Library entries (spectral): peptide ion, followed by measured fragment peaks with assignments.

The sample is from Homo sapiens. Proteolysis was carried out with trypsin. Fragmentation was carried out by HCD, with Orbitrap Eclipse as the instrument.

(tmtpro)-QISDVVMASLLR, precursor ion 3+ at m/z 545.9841
110.071	30	?
120.080	166	?
136.075	36	?
155.117	38	?
159.091	66	?
175.118	114	y1
181.609	90	?
187.107	32	?
199.107	35	?
200.102	32	?
203.120	47	?
227.102	50	?
230.169	65	?
254.149	31	?
271.139	38	?
271.175	61	y2-NH3
288.202	45	y2
298.139	45	?
305.213	126	intact tag
308.192	30	?
317.197	35	?
344.226	62	?
348.255	59	?
365.705	34	?
376.250	219	?
383.191	43	?
388.286	31	?
401.285	28	y3
405.276	40	a1
418.297	74	?
424.244	39	?
424.286	43	?
433.271	999	b1
439.249	115	?
443.276	74	?
447.287	36	?
447.323	42	?
451.318	300	?
452.281	310	?
461.302	59	?
475.318	380	?
488.317	165	y4
518.360	499	a2
536.315	66	?
550.386	94	?
559.354	324	y5
580.360	56	?
599.349	142	?
616.375	62	?
633.387	40	b3
651.397	106	?
671.382	32	?
687.445	42	?
690.394	516	y6
727.407	182	?
748.413	769	b4
780.439	29	?
789.462	225	y7
819.487	32	a5
847.481	241	b5
885.544	92	?
888.530	34	y8
946.549	92	b6
1003.557	34	y9
Posterior probability: 0.99

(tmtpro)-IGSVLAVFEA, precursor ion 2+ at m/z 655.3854
112.066	47	?
112.089	31	?
112.199	34	?
112.233	37	?
118.205	32	?
118.230	32	?
118.245	32	?
118.258	45	?
118.263	45	?
118.321	32	?
118.346	41	?
120.080	301	immonium F
124.856	33	?
124.887	39	?
124.923	43	?
124.979	30	?
125.012	33	?
148.523	30	?
148.678	35	?
148.780	32	?
148.831	31	?
158.018	30	?
158.053	32	?
158.113	34	?
158.167	33	?
158.178	33	?
168.425	31	?
168.429	34	?
179.824	42	?
179.897	45	?
179.976	35	?
181.612	461	?
186.090	41	?
192.422	34	?
192.452	33	?
201.086	197	y2-H2O
206.405	30	?
206.412	32	?
206.425	31	?
206.521	36	?
219.148	101	int VF-CO
222.035	38	?
247.143	61	int VF
249.122	154	int FE-CO
259.075	35	?
277.117	222	int FE
305.213	36	intact tag
322.207	90	?
331.213	114	?
387.754	296	?
418.297	128	b1
423.271	49	?
427.330	33	?
540.689	30	?
544.338	54	b3-H2O
562.349	224	b3
633.422	48	a4
643.407	64	b4-H2O
660.413	46	?
661.417	999	b4
774.501	578	b5
845.537	747	b6
944.605	278	b7
1148.589	36	?
Posterior probability: 0.99

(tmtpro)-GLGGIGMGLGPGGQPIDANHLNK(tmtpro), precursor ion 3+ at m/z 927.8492
110.071	149	immonium H
112.572	76	?
112.607	68	?
118.698	75	?
120.081	81	?
125.384	59	?
125.426	76	?
125.467	68	?
136.075	73	?
140.615	62	?
149.286	59	?
155.081	143	?
169.281	59	?
181.606	191	?
181.612	999	?
183.149	130	?
212.103	149	int GPG
229.129	223	?
230.170	141	?
233.180	105	?
235.083	86	?
251.150	68	?
252.108	66	?
286.150	157	?
305.214	254	intact tag
312.167	60	?
326.171	175	int PID
340.162	181	int PGGQ
352.688	113	?
362.236	268	b1
380.238	73	?
381.199	72	?
388.288	134	?
442.273	255	?
445.720	89	?
447.326	95	a2
451.320	243	y1
475.320	170	b2
503.234	342	?
532.341	199	b3
538.352	95	?
565.363	461	y2
570.765	69	?
589.363	450	b4
620.314	67	?
626.784	80	?
648.309	64	int PIDANH
674.453	186	a5
678.447	208	y3
702.446	210	b5
704.369	76	?
705.371	97	?
759.468	432	b6
815.505	117	y4
862.514	81	a7
863.516	125	?
890.441	73	?
890.509	183	b7
947.530	278	b8
1005.456	66	?
1006.463	105	?
1060.611	106	b9
1061.617	127	b9 M+1
1117.636	130	b10
Posterior probability: 0.99